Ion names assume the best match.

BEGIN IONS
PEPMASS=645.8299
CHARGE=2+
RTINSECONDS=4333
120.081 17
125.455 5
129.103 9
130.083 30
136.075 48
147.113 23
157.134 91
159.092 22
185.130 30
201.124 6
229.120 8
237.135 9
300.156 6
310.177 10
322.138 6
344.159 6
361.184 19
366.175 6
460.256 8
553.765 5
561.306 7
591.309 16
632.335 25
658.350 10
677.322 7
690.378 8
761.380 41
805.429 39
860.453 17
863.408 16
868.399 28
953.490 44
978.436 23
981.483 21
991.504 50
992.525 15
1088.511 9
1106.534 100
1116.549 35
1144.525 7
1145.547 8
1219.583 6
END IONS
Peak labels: no ion series assigned
Sequence: unidentified

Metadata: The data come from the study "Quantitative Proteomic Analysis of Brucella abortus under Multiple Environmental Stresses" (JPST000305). The biological material was derived from Brucella abortus. The sample: strain: 104-M; material: cells. Digestion: trypsin. Instrument of acquisition: Q Exactive.